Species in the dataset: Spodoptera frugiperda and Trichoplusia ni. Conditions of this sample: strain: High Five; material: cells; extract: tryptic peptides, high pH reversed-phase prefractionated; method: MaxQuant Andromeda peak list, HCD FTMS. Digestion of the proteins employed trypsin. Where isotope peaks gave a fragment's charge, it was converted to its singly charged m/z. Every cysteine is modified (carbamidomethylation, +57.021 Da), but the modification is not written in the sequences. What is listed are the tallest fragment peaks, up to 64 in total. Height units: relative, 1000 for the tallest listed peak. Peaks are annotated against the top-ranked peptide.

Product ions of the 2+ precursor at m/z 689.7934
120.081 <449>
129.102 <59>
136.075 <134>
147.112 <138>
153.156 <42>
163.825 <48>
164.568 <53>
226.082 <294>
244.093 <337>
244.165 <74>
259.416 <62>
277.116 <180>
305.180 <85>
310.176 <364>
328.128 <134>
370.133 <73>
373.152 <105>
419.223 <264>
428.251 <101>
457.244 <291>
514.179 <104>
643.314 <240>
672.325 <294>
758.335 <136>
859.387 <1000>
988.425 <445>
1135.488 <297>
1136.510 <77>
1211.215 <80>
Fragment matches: y1 (147.112); y2 (310.176); y3 (457.244); y5 (643.314); y6 (758.335); y7 (859.387); y8 (988.425); y9 (1135.488); b2 (244.093); y1-H2O (129.102); b2-H2O (226.082); b3-H2O (373.152); internal FE (277.116); Imm-F (120.081); Imm-Y (136.075)
Suggested sequence: ENFETDDAFYK
Probability: 99%
Modifications: none | Formula: C62H83N13O23 | Calculated mass: 1377.5725 Da | Explained intensity: 75% | Order not fixed by the main ion series: E1-N2, D7-A8